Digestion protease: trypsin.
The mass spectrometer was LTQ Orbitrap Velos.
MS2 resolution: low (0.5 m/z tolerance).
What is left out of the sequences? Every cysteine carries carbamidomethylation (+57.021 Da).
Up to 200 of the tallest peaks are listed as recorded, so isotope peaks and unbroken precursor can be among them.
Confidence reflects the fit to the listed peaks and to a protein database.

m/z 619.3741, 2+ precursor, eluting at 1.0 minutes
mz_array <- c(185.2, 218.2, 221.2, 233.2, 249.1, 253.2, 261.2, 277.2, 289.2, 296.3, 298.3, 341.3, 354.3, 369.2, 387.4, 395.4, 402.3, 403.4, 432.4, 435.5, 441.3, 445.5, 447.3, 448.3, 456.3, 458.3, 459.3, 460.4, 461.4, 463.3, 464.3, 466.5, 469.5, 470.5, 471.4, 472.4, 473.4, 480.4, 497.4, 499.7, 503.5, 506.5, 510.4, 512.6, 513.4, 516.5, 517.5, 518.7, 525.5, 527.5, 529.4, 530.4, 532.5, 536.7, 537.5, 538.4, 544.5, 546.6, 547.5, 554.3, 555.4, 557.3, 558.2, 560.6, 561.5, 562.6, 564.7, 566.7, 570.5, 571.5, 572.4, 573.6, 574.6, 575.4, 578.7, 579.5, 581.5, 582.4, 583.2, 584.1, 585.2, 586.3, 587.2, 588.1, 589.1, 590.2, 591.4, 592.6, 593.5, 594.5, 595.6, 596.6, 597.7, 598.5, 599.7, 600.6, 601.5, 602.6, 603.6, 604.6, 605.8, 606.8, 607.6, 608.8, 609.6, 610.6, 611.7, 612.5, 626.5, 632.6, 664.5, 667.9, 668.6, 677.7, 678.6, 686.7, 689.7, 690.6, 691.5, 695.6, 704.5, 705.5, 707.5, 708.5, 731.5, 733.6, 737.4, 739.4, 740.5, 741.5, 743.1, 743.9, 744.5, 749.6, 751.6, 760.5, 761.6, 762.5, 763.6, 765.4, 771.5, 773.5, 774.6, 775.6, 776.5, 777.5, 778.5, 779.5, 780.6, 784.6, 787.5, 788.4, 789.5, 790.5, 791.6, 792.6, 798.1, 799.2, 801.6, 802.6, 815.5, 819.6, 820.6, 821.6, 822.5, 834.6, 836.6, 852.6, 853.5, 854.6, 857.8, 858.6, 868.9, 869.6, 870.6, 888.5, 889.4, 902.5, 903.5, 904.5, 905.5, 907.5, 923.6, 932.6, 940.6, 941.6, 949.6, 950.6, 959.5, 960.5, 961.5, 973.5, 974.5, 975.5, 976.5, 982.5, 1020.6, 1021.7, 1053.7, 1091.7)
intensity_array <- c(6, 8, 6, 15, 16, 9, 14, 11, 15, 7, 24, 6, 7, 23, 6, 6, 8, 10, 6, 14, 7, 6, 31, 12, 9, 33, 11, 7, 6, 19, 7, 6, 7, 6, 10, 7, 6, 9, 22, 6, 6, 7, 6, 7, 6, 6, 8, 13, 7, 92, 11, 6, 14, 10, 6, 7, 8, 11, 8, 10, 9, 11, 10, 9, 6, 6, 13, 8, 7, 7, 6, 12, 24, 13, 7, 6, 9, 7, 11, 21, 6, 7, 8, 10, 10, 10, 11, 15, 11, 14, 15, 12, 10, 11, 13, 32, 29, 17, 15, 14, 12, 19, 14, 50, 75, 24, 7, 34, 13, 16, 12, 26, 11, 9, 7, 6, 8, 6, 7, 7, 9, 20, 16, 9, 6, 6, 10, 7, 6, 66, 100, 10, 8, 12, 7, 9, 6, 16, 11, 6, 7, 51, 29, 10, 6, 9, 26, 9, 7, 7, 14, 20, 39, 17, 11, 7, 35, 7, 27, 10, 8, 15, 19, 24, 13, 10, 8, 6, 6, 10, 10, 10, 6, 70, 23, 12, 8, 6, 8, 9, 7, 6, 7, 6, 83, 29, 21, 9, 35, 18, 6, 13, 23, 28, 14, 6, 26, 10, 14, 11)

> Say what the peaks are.
527.5 [y_10^2], 940.6 [y_9], 869.6 [y_8], 741.5 [y_7], 612.5 [y_6], 941.6 [y_9 isotope], 1020.6 [b_10], 298.3 [b_3], 870.6 [y_8 isotope], 369.2 [b_4], 497.4 [b_5], 949.6 [b_9], 289.2 [y_3], 1053.7 [y_10], 626.5 [b_6], 1091.7 [b_11], 1021.7 [b_10 isotope], 480.4 [b_5-NH3], 950.6 [b_9 isotope], 402.3 [y_4], 218.2 [y_2], 836.6 [b_8], 923.6 [y_9-NH3], 341.3 [a_4], 185.2 [b_2], 932.6 [b_9-NH3]

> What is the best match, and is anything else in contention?
ALIAQEPLLAAK
Estimated confidence: high

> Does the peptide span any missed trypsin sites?
It has none.

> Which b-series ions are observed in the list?
b2, b3, b4, b5, b6, b8, b9, b10 and b11.